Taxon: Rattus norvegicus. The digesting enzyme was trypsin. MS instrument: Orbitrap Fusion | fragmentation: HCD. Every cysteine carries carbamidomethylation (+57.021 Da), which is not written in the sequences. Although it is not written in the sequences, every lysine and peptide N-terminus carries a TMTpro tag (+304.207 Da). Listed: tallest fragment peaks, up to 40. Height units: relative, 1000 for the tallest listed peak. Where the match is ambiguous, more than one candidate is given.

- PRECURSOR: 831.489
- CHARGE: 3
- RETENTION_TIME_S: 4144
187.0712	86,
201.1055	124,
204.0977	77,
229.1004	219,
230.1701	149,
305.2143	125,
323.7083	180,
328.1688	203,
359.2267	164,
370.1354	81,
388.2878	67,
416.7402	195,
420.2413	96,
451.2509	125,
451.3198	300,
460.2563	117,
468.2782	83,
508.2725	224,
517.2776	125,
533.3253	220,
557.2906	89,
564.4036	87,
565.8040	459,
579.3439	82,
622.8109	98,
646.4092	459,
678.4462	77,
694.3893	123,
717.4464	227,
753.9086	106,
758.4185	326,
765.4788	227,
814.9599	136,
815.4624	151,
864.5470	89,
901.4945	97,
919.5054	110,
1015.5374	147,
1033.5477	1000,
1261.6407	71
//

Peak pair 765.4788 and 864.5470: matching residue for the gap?
The difference is 99.0682, which corresponds to valine (V), residue mass 99.0684.

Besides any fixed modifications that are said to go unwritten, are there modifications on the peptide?
No, none.

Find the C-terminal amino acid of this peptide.
Lysine, i.e. K.

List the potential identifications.
YKQETEQLVSNLK
Probability correct: 99%

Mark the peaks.
whole tag (305.2143) | y_1 (451.3198) | b_1 (468.2782) | y_2 (564.4036) | b_4++ (579.3439) | y_3 (678.4462) | b_6++ (694.3893) | b_7++ (758.4185) | y_4 (765.4788) | b_8++ (814.9599) | b_8++ isotope (815.4624) | y_5 (864.5470)